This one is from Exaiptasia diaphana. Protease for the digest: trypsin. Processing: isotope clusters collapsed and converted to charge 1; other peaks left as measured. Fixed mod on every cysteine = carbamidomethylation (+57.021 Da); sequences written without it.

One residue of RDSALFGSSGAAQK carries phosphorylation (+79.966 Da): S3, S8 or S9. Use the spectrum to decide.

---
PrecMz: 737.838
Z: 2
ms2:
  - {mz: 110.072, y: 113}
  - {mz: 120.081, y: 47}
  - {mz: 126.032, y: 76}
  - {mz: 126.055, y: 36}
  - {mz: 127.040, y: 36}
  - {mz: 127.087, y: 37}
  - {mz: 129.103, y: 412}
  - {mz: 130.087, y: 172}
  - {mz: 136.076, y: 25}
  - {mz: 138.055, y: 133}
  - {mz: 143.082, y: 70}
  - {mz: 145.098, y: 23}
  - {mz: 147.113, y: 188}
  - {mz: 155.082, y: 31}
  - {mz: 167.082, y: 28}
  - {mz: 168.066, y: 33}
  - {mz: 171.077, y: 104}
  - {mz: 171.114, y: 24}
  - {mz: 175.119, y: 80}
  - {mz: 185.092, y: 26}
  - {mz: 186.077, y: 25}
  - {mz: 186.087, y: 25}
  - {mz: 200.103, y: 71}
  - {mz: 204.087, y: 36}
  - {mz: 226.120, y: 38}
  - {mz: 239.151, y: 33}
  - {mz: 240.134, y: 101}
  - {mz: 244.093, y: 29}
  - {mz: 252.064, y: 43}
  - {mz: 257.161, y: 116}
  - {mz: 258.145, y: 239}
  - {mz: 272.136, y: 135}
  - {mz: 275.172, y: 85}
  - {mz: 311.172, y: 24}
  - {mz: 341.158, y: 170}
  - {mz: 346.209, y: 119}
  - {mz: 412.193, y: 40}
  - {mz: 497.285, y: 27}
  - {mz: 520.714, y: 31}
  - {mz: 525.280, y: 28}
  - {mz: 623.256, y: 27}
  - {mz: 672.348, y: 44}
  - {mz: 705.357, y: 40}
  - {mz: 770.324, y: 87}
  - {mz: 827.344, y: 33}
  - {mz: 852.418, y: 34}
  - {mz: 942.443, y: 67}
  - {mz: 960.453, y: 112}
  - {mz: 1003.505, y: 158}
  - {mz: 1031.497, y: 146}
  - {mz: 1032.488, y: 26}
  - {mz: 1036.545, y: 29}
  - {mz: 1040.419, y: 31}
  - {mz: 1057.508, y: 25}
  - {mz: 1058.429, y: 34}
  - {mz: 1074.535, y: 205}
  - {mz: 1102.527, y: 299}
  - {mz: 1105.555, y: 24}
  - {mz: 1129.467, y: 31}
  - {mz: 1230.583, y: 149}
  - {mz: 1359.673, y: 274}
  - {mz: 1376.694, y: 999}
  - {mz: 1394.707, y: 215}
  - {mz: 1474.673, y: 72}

Localized to S3: RDS[Phospho]ALFGSSGAAQK. With the modification on S3 there is a fit to y8 at 705.357, b6 at 770.324 and y9 at 852.418; with it on S8 there is not. Modification at S3 explains y8 at 705.357, b6 at 770.324 and y9 at 852.418; modification at S9 does not.

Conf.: firm
Peak identities: 129.103 y1-H2O, 1102.527 b12-H3PO4, 258.145 y2-NH3, 147.113 y1, 130.087 y1-NH3, 341.158 b3-H3PO4, 1230.583 b13-H3PO4, 1031.497 b11-H3PO4, 272.136 b2, 346.209 y3, 257.161 y2-H2O, 960.453 b10-H3PO4, 770.324 b6, 275.172 y2, 1474.673 precursor, 200.103 internal GAA, 120.081 immonium F, 672.348 b6-H3PO4, 412.193 b4-H3PO4, 705.357 y8, 1058.429 b10, 852.418 y9, 827.344 b7, 1040.419 b10-H2O, 1129.467 b11, 520.714 b10-H2O++, 1036.545 y11, 525.280 b5-H3PO4, 623.256 b5, 1105.555 y12-H3PO4